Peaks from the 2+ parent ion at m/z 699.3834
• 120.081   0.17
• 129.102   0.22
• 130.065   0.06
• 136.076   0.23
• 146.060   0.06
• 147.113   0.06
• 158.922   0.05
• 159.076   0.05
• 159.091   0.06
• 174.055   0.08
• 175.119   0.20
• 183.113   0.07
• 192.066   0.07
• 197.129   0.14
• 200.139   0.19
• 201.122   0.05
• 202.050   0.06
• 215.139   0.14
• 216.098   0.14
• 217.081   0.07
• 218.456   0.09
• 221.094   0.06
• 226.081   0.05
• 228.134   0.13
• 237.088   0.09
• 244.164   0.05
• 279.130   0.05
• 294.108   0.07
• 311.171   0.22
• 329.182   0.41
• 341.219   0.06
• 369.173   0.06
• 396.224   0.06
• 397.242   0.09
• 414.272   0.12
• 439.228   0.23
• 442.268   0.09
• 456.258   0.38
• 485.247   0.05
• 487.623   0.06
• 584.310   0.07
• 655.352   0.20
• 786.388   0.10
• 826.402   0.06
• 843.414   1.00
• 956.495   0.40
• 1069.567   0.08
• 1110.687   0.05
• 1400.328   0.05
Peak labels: y8 = 843.41; b3 = 329.18; y9 = 956.50; y4 = 456.26; y4-NH3 = 439.23; b3-H2O = 311.17; y6 = 655.35; y1 = 175.12; int(NL-CO) = 200.14; b2-H2O = 197.13; int(TN) = 216.10; b2 = 215.14; int(NL) = 228.13; a4 = 414.27; y7 = 786.39; b4 = 442.27; y10 = 1069.57; y5 = 584.31; y8-NH3 = 826.40; int(NLL) = 341.22
Plausible peptides: {"LTNLLGMAQPPSR": 0.99}
Formula: C60H104N18O18S | Calculated monoisotopic mass: 1396.7497 Da | Mass error: +1.8 ppm | Intensity explained: 66% | Cleavages seen: 9 of 12 | From protein: Eukaryotic translation initiation factor 3 subunit A (tif32, Q4WJQ1) | Taxon: Aspergillus fumigatus | Neutral mass: 1396.752 Da | Order not shown by the fragments: L1-T2, P10-S12

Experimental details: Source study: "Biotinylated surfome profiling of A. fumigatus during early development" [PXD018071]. The analysed material came from Aspergillus fumigatus CEA10. The sample: strain: CEA10; extract: SDS buffer extract. Proteolytic enzyme: trypsin. Acquisition instrument: Q Exactive HF.